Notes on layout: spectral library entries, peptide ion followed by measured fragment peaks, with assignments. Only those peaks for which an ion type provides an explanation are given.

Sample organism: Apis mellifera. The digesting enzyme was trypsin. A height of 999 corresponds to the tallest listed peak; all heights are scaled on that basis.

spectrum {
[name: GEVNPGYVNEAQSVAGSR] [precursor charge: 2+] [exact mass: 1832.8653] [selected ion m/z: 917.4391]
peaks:
* 1434.699 464 = y14
* 1337.642 99 = y13
* 1280.620 108 = y12
* 1117.559 342 = y11
* 1018.489 392 = y10
* 904.445 102 = y9
* 775.389 277 = y8
* 717.847 999 = y14^2
* 717.318 99 = b7
* 708.844 121 = y14-18^2
* 704.363 156 = y7
* 700.291 83 = b7-17
* 576.308 214 = y6
* 537.231 80 = b6-17
* 531.257 62 = internal PGYVN
* 489.288 79 = y5
* 417.215 94 = internal PGYV
* 400.182 77 = b4
* 390.205 258 = y4
* 383.165 79 = b4-17
* 319.165 190 = y3
* 318.143 241 = internal PGY
* 286.141 185 = b3
* 269.127 60 = internal NPG
* 214.116 232 = internal VN
* 187.076 237 = b2
* 175.121 56 = y1
* 155.084 130 = internal PG
}
Confidence: confident

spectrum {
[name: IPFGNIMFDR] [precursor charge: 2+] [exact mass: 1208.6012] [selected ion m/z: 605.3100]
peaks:
* 1096.544 191 = y9
* 999.471 571 = y8
* 852.399 954 = y7
* 835.373 68 = y7-17
* 795.395 172 = y6
* 682.344 59 = y5 iso1
* 681.331 208 = y5
* 568.250 359 = y4
* 548.763 622 = y9^2
* 437.222 96 = y3
* 420.189 81 = y3-17
* 416.196 82 = internal PFGN
* 415.224 58 = b4
* 319.140 185 = internal FGN
* 302.153 133 = internal PFG
* 273.122 66 = y2-17
* 245.127 166 = internal PF
* 228.137 86 = internal NI
* 217.134 602 = internal PF-28
* 211.146 115 = b2
* 183.150 149 = a2
* 175.120 403 = y1
* 172.075 82 = internal GN
* 157.108 55 = y1-18
* 120.080 223 = imm F
* 104.051 43 = imm M
* 86.097 381 = imm L/I
* 70.066 999 = imm P
}
Confidence: confident

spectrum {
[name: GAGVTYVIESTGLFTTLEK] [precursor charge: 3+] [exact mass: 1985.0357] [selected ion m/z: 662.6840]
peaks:
* 1096.624 150 = y10
* 908.482 132 = y8
* 851.484 106 = y7
* 738.396 408 = y6
* 648.326 107 = b7
* 630.327 138 = b7-18
* 591.328 203 = y5
* 531.256 184 = b6-18
* 490.285 199 = y4
* 445.233 113 = internal TTLE
* 389.238 171 = y3
* 386.205 108 = b5
* 364.182 193 = internal VTY
* 285.151 109 = b4
* 276.159 147 = y2
* 265.117 450 = internal TY
* 257.164 382 = a4
* 243.136 118 = internal IE
* 237.123 390 = internal TY-28
* 215.139 239 = internal TL
* 186.087 264 = b3
* 147.113 208 = y1
* 136.074 133 = imm Y
* 130.088 166 = y1-17
* 129.099 628 = y1-18
* 120.081 407 = imm F
* 102.057 111 = imm E
* 101.072 225 = a2
* 86.098 999 = imm L/I
* 74.060 361 = y1^2
* 72.081 391 = imm V
}
Confidence: confident

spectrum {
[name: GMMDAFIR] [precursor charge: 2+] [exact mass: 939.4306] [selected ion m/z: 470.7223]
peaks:
* 752.376 529 = y6
* 621.335 840 = y5
* 506.308 999 = y4
* 435.271 200 = y3
* 318.113 136 = internal MDA
* 271.177 263 = y2-17
* 261.163 124 = internal FI
* 247.075 213 = internal MD
* 233.163 63 = internal FI-28
* 175.118 329 = y1
* 161.076 760 = a2
* 158.091 242 = y1-17
* 129.115 64 = imm R
* 120.083 204 = imm F
* 86.096 379 = imm L/I
}
Confidence: confident